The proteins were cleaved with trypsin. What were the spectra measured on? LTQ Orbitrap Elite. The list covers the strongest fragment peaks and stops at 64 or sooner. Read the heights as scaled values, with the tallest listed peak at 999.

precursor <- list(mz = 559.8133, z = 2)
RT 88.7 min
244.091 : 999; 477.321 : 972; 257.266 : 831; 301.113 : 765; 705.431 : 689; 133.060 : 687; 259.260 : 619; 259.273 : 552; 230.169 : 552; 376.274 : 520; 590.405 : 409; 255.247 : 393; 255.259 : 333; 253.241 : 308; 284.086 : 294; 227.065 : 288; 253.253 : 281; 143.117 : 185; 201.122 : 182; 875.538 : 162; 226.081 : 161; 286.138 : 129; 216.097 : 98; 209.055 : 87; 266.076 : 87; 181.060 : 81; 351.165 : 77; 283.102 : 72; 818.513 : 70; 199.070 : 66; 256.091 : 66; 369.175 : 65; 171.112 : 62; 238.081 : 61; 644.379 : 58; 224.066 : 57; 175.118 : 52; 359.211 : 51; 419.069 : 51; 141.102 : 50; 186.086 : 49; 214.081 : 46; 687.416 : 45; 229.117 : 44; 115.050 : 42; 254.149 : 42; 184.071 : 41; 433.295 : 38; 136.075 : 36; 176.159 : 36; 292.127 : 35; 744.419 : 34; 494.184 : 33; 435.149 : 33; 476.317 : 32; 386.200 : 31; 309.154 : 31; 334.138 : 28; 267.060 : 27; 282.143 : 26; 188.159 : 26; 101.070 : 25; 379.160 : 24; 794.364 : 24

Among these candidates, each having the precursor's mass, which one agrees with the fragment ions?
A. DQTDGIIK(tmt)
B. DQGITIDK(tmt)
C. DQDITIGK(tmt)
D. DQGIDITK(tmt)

D - DQGIDITK(tmt). Matched b and y ion counts: 3 for A, 6 for B, 4 for C and 8 for D.

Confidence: 99%
Interpreted peaks:
* 376.274 = y1
* 477.321 = y2
* 590.405 = y3
* 705.431 = y4
* 818.513 = y5
* 875.538 = y6
* 244.091 = b2
* 301.113 = b3
* 687.416 = y4-H2O
* 226.081 = b2-H2O
* 227.065 = b2-NH3
* 283.102 = b3-H2O
* 284.086 = b3-NH3
* 216.097 = a2
* 143.117 = GI-CO internal
* 171.112 = GI internal
* 186.086 = QG internal
* 201.122 = ID-CO internal
* 229.117 = ID internal
* 286.138 = GID internal
* 101.070 = Imm-Q
* 230.169 = whole tag